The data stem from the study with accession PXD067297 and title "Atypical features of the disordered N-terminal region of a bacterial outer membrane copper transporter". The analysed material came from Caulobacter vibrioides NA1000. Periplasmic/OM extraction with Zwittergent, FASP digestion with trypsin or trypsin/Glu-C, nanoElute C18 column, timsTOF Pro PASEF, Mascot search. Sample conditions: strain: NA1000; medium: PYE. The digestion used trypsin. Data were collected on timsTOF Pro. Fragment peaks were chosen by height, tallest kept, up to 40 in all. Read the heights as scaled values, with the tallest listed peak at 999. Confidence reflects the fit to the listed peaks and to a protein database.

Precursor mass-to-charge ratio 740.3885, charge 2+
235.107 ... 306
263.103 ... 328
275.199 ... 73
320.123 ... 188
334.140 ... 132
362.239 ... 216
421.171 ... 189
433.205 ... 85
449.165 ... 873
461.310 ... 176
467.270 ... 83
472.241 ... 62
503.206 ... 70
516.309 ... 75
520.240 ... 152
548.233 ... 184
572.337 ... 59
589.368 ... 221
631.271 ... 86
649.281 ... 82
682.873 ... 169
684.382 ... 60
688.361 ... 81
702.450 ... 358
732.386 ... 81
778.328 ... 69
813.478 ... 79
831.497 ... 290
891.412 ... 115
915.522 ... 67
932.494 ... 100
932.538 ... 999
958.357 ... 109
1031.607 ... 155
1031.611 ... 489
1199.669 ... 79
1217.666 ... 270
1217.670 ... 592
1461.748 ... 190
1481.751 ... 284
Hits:
* DFGEVTELQVSKK | very high
Modifications: none | Formula: C65H106N16O23 | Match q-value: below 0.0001 | Organism: Caulobacter vibrioides | Measured neutral mass: 1478.762 Da
Interpreted peaks: {"932.54": "y8", "449.17": "b4", "1217.67": "y11", "1031.61": "y9", "702.45": "y6", "263.10": "b2", "235.11": "a2", "831.50": "y7", "589.37": "y5", "362.24": "y3", "421.17": "a4", "320.12": "b3", "548.23": "b5", "461.31": "y4", "682.87": "y12++", "520.24": "a5", "334.14": "int(FGE)", "891.41": "b8", "631.27": "b6-H2O", "433.21": "int(FGEV)", "649.28": "b6", "813.48": "y7-H2O", "1199.67": "y11-H2O", "516.31": "y9++", "778.33": "b7", "915.52": "y8-NH3", "472.24": "int(TELQ)", "572.34": "y5-NH3"}